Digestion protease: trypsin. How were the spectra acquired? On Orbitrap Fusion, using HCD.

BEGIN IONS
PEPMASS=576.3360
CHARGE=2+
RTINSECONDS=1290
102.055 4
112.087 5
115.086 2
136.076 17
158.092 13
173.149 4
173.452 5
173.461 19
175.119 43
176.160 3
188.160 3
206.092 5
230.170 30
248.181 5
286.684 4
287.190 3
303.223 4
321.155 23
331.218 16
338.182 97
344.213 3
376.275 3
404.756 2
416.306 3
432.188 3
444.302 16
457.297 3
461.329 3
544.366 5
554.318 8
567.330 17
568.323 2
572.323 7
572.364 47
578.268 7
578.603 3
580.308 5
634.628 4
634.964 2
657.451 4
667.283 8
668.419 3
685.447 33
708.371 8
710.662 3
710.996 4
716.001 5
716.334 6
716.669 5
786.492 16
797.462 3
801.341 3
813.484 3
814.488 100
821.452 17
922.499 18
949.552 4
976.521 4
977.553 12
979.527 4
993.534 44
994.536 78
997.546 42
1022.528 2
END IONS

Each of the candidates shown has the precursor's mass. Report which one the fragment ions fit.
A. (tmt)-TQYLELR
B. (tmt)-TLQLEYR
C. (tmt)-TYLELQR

Selected: B, (tmt)-TLQLEYR.

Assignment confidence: secure
Ion assignments:
175.119 → y1
338.182 → y2
580.308 → y4
708.371 → y5
821.452 → y6
331.218 → b1
444.302 → b2
572.364 → b3
685.447 → b4
814.488 → b5
977.553 → b6
158.092 → y1-NH3
321.155 → y2-NH3
668.419 → b4-NH3
797.462 → b5-NH3
303.223 → a1
416.306 → a2
544.366 → a3
657.451 → a4
786.492 → a5
949.552 → a6
567.330 → precursor-H2O^2+
102.055 → Imm-E
112.087 → Imm-R-NH3
136.076 → Imm-Y
230.170 → intact tag